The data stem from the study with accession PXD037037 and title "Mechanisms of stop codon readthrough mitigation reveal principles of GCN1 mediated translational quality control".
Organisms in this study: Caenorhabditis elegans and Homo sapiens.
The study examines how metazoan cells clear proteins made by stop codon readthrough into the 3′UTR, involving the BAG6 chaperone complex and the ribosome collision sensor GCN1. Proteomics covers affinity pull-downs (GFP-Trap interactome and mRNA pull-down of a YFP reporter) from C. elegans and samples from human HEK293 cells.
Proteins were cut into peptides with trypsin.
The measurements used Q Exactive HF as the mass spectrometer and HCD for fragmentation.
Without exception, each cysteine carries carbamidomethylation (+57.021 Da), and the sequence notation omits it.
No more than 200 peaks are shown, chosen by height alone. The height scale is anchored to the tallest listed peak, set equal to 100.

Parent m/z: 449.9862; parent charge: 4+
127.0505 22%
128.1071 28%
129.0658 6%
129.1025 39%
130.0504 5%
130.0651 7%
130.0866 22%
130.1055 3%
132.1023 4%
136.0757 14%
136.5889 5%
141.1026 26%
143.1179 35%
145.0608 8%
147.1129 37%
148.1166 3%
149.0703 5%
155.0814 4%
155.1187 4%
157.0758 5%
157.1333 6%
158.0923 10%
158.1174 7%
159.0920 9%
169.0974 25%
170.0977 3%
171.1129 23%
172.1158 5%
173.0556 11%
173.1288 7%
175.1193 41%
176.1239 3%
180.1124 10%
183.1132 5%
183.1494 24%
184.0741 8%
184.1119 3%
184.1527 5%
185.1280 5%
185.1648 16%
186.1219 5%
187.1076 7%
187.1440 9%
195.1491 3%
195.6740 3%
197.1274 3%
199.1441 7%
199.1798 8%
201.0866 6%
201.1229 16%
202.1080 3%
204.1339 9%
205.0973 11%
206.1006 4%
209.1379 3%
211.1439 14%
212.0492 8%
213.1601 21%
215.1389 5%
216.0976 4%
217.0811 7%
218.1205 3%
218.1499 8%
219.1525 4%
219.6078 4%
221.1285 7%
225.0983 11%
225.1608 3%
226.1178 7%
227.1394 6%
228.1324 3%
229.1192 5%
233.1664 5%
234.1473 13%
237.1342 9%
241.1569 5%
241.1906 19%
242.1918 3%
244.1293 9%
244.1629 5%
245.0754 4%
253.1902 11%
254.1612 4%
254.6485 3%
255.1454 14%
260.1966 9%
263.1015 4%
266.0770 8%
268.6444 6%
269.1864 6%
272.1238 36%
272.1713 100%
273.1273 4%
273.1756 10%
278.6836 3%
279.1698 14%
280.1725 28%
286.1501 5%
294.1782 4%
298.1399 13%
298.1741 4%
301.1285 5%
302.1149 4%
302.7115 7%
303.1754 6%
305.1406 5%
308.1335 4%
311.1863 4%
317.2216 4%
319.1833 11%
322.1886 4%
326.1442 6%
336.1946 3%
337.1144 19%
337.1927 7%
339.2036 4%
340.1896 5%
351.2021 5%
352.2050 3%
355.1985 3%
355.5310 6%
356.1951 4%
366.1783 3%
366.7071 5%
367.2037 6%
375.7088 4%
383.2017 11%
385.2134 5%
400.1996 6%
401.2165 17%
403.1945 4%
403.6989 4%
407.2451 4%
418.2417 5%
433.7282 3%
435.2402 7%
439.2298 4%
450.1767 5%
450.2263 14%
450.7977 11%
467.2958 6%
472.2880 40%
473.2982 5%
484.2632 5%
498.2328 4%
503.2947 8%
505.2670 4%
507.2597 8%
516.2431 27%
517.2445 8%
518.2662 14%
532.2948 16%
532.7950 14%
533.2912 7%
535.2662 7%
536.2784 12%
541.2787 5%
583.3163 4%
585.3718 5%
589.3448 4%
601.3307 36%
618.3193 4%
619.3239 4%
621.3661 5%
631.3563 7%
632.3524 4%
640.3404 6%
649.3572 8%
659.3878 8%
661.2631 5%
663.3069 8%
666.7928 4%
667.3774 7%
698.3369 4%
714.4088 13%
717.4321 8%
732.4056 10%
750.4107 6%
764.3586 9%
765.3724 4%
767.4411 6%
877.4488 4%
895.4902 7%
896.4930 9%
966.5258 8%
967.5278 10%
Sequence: GDVLPLSHTITFDEPR
Est. probability: 99%
Modifications: none | Theoretical neutral mass: 1795.9105 Da | Error: +2.9 ppm | Cleavages seen: 10 of 15 | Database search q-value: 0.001 | From protein: Large ribosomal subunit protein eL13 (rpl-13, P91128) | Location: 152-167 | Precursor neutral mass: 1795.916 Da
Identified fragments:
mz,ion
136.59,y2++
145.06,a2
158.09,y1-NH3
173.06,b2
175.12,y1
176.12,y1 13C
244.13,a3
254.16,y2-H2O
255.15,y2-NH3
272.12,b3
272.17,y2
273.13,b3 13C
273.18,y2 13C
298.17,internal PLS
308.13,internal SHT-H2O
326.14,internal SHT
367.20,b4-H2O
383.20,y3-H2O
385.21,b4
401.22,y3
439.23,y7++
498.23,y4-H2O
516.24,y4
517.24,y4 13C
663.31,y5
764.36,y6
877.45,y7